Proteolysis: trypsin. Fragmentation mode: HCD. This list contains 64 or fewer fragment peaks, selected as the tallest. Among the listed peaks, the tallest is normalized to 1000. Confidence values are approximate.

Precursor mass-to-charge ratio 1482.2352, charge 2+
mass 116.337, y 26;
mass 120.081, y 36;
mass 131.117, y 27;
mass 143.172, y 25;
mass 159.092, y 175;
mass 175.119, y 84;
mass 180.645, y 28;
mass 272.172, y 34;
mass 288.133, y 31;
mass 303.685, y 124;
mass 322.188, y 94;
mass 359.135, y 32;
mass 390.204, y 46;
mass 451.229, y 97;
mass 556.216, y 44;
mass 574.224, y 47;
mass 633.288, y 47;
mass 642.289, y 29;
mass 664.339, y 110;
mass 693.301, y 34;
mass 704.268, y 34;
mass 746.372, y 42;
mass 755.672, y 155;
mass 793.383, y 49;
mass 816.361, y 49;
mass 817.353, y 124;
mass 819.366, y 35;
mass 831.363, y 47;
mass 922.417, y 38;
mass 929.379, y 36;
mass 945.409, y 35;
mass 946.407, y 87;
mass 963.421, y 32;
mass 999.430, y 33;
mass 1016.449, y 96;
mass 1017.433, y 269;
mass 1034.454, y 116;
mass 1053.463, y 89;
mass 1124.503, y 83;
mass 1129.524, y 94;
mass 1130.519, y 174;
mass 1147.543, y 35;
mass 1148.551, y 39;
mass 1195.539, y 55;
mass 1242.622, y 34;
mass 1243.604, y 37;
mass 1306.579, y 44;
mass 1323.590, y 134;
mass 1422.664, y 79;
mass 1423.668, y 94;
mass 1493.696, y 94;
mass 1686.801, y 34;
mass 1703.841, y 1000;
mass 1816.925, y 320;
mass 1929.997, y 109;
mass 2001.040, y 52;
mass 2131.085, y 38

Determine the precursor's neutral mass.
Taking the proton mass 1.00728 off the m/z and then multiplying by 2 gives 2962.456 Da.

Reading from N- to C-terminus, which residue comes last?
Arginine, written R.

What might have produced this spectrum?
NTWGDFLEAILPLAVQAAMEENVEFR
Confidence in the match: 0.99

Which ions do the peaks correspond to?
1703.84 -> y15, 1816.93 -> y16, 1017.43 -> b9-NH3, 159.09 -> imm(W), 1130.52 -> b10-NH3, 1323.59 -> y11, 817.35 -> b7-NH3, 1034.45 -> b9, 664.34 -> y5, 1930.00 -> y17, 451.23 -> y3, 1016.45 -> b9-H2O, 1129.52 -> b10-H2O, 1423.67 -> y12 isotope, 322.19 -> y2, 1493.70 -> y13, 1053.46 -> y8, 175.12 -> y1, 1124.50 -> y9, 1422.66 -> y12, 1195.54 -> y10, 2001.04 -> y18, 816.36 -> b7-H2O, 793.38 -> y6, 574.22 -> b5, 390.20 -> internal FLE, 556.22 -> b5-H2O, 1306.58 -> y11-NH3, 1148.55 -> b10 isotope, 922.42 -> y7, 1243.60 -> b11-NH3, 120.08 -> imm(F), 1147.54 -> b10, 945.41 -> b8-H2O, 1686.80 -> y15-NH3, 704.27 -> b6-NH3, 1242.62 -> b11-H2O, 359.14 -> internal WGD, 963.42 -> b8, 288.13 -> internal TW

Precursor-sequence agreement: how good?
The computed m/z is 1482.2340; the error is therefore +0.8 ppm.

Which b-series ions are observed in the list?
b5, b8, b9 and b10.

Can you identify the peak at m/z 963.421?
The peak at m/z 963.421 is the ion b8, which here means the first 8 residues (NTWGDFLE), charge 1+.

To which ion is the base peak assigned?
m/z 1703.841 = y15; the last 15 residues (PLAVQAAMEENVEFR), charge 1+.